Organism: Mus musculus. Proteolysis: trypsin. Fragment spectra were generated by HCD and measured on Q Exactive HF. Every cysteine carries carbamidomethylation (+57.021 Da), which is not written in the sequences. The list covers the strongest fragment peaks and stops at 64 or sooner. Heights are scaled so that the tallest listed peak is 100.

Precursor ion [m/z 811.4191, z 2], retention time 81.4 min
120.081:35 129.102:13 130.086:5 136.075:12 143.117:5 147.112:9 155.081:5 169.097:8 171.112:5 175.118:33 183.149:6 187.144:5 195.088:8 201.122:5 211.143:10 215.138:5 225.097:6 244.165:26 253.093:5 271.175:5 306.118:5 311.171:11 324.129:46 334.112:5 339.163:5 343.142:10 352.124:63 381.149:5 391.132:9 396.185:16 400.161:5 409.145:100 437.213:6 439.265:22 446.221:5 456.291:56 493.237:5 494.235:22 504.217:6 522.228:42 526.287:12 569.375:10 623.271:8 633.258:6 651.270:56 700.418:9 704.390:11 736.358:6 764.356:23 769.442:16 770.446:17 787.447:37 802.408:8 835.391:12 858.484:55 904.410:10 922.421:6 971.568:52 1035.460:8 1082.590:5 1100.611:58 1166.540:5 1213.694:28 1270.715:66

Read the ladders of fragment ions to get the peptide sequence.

Neutral mass 1620.824 Da (precursor m/z 811.4191, 2+).

y series read C-terminus first; origin at water plus a proton (19.018):
y1 175.118: +156.100 = R
y? 456.291: +281.173 = an unresolved gap
y? 569.375: +113.084 = L/I
y? 700.418: +131.043 = M
y? 787.447: +87.029 = S
y? 858.484: +71.037 = A
y? 971.568: +113.084 = L/I
y? 1100.611: +129.043 = E
y? 1213.694: +113.083 = L/I
y? 1270.715: +57.021 = G
MH+ exceeds the last y ion by 351.12, corresponding to an unresolved gap

In the b series, reading runs from the N-terminus and begins at a proton (1.007):
b? 352.124: +351.117 = an unresolved gap
b? 409.145: +57.021 = G
b? 522.228: +113.083 = L/I
b? 651.270: +129.042 = E
b? 764.356: +113.086 = L/I
b? 835.391: +71.035 = A
b? 922.421: +87.030 = S
b? 1166.540: +244.119 = a gap that could be F + P, or L/I + M

Result: (351.117 Da)GLELASML(281.173 Da)R, incomplete where a mass is shown. I and L are not distinguished.

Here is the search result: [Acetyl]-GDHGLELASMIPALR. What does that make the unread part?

351.117 = [Acetyl]-GDH (calculated 351.118)
281.173 = PAL (calculated 281.174)
Its calculated mass is 1620.829 Da, and the precursor gives 1620.824.

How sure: 99%
Annotated peaks: 143.117: int. GL-CO | 169.097: int. PA | 171.112: int. GL | 175.118: y1 | 183.149: int. IP-CO | 195.088: int. HG | 211.143: int. IP | 225.097: int. DH-CO | 253.093: int. DH | 271.175: y2-NH3 | 324.129: a3 | 334.112: b3-H2O | 352.124: b3 | 381.149: a4 | 391.132: b4-H2O | 409.145: b4 | 437.213: int. HGLE | 439.265: y4-NH3 | 456.291: y4 | 494.235: a5 | 504.217: b5-H2O | 522.228: b5 | 569.375: y5 | 633.258: b6-H2O | 651.270: b6 | 700.418: y6 | 704.390: y13^2 | 736.358: a7 | 764.356: b7 | 769.442: y7-H2O | 787.447: y7 | 802.408: p-H2O^2 | 835.391: b8 | 858.484: y8 | 904.410: b9-H2O | 922.421: b9 | 971.568: y9 | 1035.460: b10-H2O | 1082.590: y10-H2O | 1100.611: y10 | 1166.540: b11 | 1213.694: y11 | 1270.715: y12